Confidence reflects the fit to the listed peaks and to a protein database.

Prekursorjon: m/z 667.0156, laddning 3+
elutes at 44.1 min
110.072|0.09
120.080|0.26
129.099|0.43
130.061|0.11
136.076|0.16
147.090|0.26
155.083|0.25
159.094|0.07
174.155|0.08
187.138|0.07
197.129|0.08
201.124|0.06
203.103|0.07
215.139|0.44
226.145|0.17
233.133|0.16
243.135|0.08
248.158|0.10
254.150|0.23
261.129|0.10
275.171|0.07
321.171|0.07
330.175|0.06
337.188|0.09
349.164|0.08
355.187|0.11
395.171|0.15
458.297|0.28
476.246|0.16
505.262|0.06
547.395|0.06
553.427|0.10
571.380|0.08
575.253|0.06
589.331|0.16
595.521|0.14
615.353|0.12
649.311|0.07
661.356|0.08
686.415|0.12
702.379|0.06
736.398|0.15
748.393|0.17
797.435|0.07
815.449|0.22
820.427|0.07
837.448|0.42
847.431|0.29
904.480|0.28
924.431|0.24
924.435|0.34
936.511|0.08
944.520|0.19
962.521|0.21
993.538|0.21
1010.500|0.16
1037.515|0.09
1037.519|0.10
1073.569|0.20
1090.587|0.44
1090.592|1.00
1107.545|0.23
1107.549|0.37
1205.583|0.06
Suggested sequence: ITHAHSYNLFEDLPLTK (99%)
Mods: none
Formula: C92H139N23O27
Intensity explained: 21%
Bond coverage: 7 of 16
Neutral mass: 1998.025 Da
Order taken from the database: I1-T2, H3-N8, E11-D12, P14-L15, T16-K17
Identified fragments:
110.072|0.09 <immonium H>
120.080|0.26 <immonium F>
129.099|0.43 <none>
130.061|0.11 <none>
136.076|0.16 <immonium Y>
147.090|0.26 <none>
155.083|0.25 <none>
159.094|0.07 <none>
174.155|0.08 <none>
187.138|0.07 <none>
197.129|0.08 <b(2)-H2O>
201.124|0.06 <none>
203.103|0.07 <none>
215.139|0.44 <b(2)>
226.145|0.17 <none>
233.133|0.16 <none>
243.135|0.08 <none>
248.158|0.10 <y(2)>
254.150|0.23 <none>
261.129|0.10 <none>
275.171|0.07 <none>
321.171|0.07 <none>
330.175|0.06 <none>
337.188|0.09 <none>
349.164|0.08 <none>
355.187|0.11 <none>
395.171|0.15 <none>
458.297|0.28 <y(4)>
476.246|0.16 <none>
505.262|0.06 <none>
547.395|0.06 <none>
553.427|0.10 <none>
571.380|0.08 <y(5)>
575.253|0.06 <none>
589.331|0.16 <none>
595.521|0.14 <none>
615.353|0.12 <none>
649.311|0.07 <none>
661.356|0.08 <none>
686.415|0.12 <none>
702.379|0.06 <none>
736.398|0.15 <none>
748.393|0.17 <none>
797.435|0.07 <y(7)-H2O>
815.449|0.22 <y(7)>
820.427|0.07 <none>
837.448|0.42 <none>
847.431|0.29 <none>
904.480|0.28 <none>
924.431|0.24 <b(8)>
924.435|0.34 <none>
936.511|0.08 <none>
944.520|0.19 <none>
962.521|0.21 <y(8)>
993.538|0.21 <none>
1010.500|0.16 <none>
1037.515|0.09 <b(9)>
1037.519|0.10 <none>
1073.569|0.20 <none>
1090.587|0.44 <none>
1090.592|1.00 <none>
1107.545|0.23 <none>
1107.549|0.37 <none>
1205.583|0.06 <none>
Probably co-isolated: ELPGVTFLSNKQ, charge 2, m/z 666.86; its peaks: b(2) 243.135, y(2) 275.171, y(4) 476.246, y(5) 589.331, y(6) 736.398, y(7) 837.448, y(8) 936.511, y(9) 993.538, y(10) 1090.587

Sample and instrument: Digestion enzyme: trypsin.